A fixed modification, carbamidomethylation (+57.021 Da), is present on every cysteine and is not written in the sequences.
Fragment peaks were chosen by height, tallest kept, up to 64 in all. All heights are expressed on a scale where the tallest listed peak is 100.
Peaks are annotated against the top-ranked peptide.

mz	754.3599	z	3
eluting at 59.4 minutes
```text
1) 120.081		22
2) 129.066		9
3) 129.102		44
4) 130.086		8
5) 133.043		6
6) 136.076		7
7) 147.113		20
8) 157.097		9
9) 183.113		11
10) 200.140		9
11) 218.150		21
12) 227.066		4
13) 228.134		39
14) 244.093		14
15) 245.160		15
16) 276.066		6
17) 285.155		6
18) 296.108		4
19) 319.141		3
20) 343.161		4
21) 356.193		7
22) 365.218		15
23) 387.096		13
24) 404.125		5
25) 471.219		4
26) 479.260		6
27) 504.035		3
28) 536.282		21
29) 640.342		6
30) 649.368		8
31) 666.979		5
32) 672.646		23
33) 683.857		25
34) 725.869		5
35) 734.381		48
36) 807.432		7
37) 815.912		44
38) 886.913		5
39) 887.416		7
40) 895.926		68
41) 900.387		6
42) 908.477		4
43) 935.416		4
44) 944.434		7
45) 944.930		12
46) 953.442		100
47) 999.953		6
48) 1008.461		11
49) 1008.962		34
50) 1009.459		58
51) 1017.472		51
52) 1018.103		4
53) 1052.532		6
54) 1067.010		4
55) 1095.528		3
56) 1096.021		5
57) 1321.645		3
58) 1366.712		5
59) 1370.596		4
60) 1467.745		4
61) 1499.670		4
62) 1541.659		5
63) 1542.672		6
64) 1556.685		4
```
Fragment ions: 147.113 y(1); 218.150 y(2); 365.218 y(3); 183.113 y(3)^2; 479.260 y(4); 536.282 y(5); 649.368 y(6); 807.432 y(8); 908.477 y(9); 1052.532 y(11); 640.342 y(13)^2; 1366.712 y(14); 683.857 y(14)^2; 1467.745 y(15); 734.381 y(15)^2; 815.912 y(16)^2; 895.926 y(17)^2; 953.442 y(18)^2; 1017.472 y(19)^2; 1067.010 y(20)^2; 129.066 b(2); 228.134 b(3); 356.193 b(4); 471.219 b(5); 129.102 y(1)-H2O; 130.086 y(1)-NH3; 725.869 y(15)-NH3^2; 887.416 y(17)-NH3^2; 944.434 y(18)-H2O^2; 944.930 y(18)-NH3^2; 1008.461 y(19)-H2O^2; 1008.962 y(19)-NH3^2; 200.140 a(3); 157.097 GV internal; 244.093 QD internal; 276.066 DC internal; 285.155 GVQ internal; 319.141 GNF internal; 343.161 VQD internal; 404.125 QDC internal; 120.081 immonium F; 133.043 immonium C(cam); 136.076 immonium Y; 1009.459 y(19)-NH3^2 isotope
Match: AGVQDCYTSARGSTGTLGNFAK
P(correct): 0.99
Chemical formula: C94H149N29O34S | Precursor mass error: +1.6 ppm | Intensity explained: 86% | Bond coverage: 17 of 21 | Taxon: Trichoplusia ni | Cleavage: one end was not made by the enzyme | Order not shown by the fragments: A1-G2, A10-R11, G12-S13, G15-T16

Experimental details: Organism(s): Trichoplusia ni. Recorded for this sample: strain: High Five cells; material: purified recombinant human UBR4/KCMF1/CALM1 complex with copurified insect proteins; extract: HisTrap affinity and size-exclusion purification. Protein cleavage by trypsin. Fragmentation was carried out by HCD, with Orbitrap Exploris 480 as the instrument.